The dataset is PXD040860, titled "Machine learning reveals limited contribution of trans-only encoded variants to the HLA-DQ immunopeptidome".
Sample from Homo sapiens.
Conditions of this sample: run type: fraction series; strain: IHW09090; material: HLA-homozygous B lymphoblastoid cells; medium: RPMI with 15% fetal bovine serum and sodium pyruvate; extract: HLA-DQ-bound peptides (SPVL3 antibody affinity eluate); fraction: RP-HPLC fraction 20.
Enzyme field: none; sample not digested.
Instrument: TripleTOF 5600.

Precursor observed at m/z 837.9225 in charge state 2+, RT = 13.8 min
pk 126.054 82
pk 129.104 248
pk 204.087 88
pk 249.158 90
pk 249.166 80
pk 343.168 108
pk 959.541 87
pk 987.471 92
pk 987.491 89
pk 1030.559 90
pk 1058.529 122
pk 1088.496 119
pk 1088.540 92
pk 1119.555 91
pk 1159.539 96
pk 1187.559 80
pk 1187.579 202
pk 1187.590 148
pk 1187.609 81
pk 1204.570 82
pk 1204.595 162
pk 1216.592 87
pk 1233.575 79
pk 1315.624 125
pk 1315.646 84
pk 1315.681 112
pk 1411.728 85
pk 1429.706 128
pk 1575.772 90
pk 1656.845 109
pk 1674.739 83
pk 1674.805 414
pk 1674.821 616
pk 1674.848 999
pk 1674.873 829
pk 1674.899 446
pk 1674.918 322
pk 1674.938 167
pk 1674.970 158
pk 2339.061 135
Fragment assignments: 343.168: y3-17; 987.491: b9; 1058.529: b10; 1187.579: b11; 1315.681: b12; 1429.706: b13; 1575.772: y14; 1674.848: precursor
Likeliest peptide: VPTDEARAFAEKNNL
Confidence in the match: good
Modifications: none | Chemical formula: C72H115N21O25 | Intensity explained: 25% | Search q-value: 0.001 | Protein's organism: Homo sapiens | Observed mass: 1673.830 Da